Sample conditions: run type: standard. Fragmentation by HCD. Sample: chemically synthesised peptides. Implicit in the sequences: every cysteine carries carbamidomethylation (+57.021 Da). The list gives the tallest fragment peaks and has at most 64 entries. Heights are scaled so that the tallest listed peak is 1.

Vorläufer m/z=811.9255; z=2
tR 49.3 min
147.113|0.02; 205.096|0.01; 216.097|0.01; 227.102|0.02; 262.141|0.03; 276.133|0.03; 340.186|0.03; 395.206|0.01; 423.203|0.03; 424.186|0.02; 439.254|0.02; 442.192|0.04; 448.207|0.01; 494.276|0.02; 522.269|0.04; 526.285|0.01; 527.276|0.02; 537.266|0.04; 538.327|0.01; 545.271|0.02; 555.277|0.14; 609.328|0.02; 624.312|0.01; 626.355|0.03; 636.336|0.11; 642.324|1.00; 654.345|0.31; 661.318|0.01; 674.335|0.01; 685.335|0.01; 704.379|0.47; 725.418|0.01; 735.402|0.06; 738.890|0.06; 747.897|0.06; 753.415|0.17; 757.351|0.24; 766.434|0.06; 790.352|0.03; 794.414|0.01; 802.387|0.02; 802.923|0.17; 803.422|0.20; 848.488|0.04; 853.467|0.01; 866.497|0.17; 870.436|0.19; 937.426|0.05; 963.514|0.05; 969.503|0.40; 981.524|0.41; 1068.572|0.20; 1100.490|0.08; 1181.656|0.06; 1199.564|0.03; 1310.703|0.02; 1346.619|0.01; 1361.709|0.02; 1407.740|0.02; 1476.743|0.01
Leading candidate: AGSPELVVLDPPWDK
How sure: high, 99%
PTMs: none; Elemental formula: C75H115N17O23; Calculated monoisotopic mass: 1621.8352 Da; Error: +0.8 ppm; Cleavages seen: 12 of 14; Measured neutral mass: 1621.836 Da
Labelled peaks:
147.113|0.02 y1; 205.096|0.01 ?; 216.097|0.01 b3; 227.102|0.02 internal-PE; 262.141|0.03 y2; 276.133|0.03 ?; 340.186|0.03 internal-PEL; 395.206|0.01 ?; 423.203|0.03 ?; 424.186|0.02 b5-H2O; 439.254|0.02 internal-PELV; 442.192|0.04 b5; 448.207|0.01 ?; 494.276|0.02 ?; 522.269|0.04 ?; 526.285|0.01 ?; 527.276|0.02 ?; 537.266|0.04 b6-H2O; 538.327|0.01 ?; 545.271|0.02 y4; 555.277|0.14 b6; 609.328|0.02 ?; 624.312|0.01 y5-H2O; 626.355|0.03 ?; 636.336|0.11 b7-H2O; 642.324|1.00 y5; 654.345|0.31 b7; 661.318|0.01 ?; 674.335|0.01 ?; 685.335|0.01 ?; 704.379|0.47 y12(2+); 725.418|0.01 a8; 735.402|0.06 b8-H2O; 738.890|0.06 y13-H2O(2+); 747.897|0.06 y13(2+); 753.415|0.17 b8; 757.351|0.24 y6; 766.434|0.06 ?; 790.352|0.03 ?; 794.414|0.01 ?; 802.387|0.02 ?; 802.923|0.17 precursor-H2O(2+); 803.422|0.20 precursor-H2O(2+) M+1; 848.488|0.04 b9-H2O; 853.467|0.01 ?; 866.497|0.17 b9; 870.436|0.19 y7; 937.426|0.05 ?; 963.514|0.05 b10-H2O; 969.503|0.40 y8; 981.524|0.41 b10; 1068.572|0.20 y9; 1100.490|0.08 ?; 1181.656|0.06 y10; 1199.564|0.03 ?; 1310.703|0.02 y11; 1346.619|0.01 ?; 1361.709|0.02 b13; 1407.740|0.02 y12; 1476.743|0.01 b14